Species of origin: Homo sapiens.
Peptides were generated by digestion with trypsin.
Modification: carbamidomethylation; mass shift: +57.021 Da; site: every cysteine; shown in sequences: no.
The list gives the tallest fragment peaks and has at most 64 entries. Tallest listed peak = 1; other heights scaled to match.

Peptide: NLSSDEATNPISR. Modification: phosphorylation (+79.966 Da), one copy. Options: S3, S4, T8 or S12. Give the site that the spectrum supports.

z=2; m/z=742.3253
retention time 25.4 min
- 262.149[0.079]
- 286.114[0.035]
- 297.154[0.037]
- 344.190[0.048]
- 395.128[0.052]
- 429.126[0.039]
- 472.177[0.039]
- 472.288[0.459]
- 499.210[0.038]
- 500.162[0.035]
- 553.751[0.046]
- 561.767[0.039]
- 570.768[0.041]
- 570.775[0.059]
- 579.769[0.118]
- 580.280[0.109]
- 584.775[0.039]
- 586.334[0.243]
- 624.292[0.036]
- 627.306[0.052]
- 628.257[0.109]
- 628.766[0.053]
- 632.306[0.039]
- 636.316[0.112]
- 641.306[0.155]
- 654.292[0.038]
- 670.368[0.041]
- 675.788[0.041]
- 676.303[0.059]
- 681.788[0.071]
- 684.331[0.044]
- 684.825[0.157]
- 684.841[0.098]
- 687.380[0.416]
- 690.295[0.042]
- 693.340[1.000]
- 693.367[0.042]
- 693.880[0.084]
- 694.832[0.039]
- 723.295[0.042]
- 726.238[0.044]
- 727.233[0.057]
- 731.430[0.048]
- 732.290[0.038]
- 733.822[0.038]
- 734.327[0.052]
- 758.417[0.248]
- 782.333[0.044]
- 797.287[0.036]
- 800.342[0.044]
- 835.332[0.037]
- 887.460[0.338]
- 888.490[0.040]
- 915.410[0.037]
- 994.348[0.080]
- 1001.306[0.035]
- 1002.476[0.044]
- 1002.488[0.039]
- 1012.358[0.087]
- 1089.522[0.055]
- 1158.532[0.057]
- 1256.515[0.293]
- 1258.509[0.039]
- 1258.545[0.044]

A modification at S3 accounts for b3 at 395.128 and y10 at 1089.522, whereas one at S4 does not. Take y6 at 687.380, y7 at 758.417 and y8 at 887.460: this evidence fits S3 and not T8. What is seen for y4 at 472.288, y6 at 687.380 and y8 at 887.460 fits S3 and does not fit S12. Answer: S3 (NLS(ph)SDEATNPISR).

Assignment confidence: probable, 95%
Peak assignments: 262.15 [y2], 472.29 [y4], 586.33 [y5], 687.38 [y6], 344.19 [y6^2], 758.42 [y7], 887.46 [y8], 1002.49 [y9], 1089.52 [y10], 1256.52 [y11], 628.77 [y11^2], 395.13 [b3], 726.24 [b6], 797.29 [b7], 1012.36 [b9], 1158.53 [y11-H3PO4], 579.77 [y11-H3PO4^2], 636.32 [y12-H3PO4^2], 676.30 [y12-H2O^2], 297.15 [b3-H3PO4], 499.21 [b5-H3PO4], 628.26 [b6-H3PO4], 800.34 [b8-H3PO4], 994.35 [b9-H2O], 693.34 [prec-H3PO4^2], 733.82 [prec-NH3^2], 734.33 [prec-NH3^2 M+1]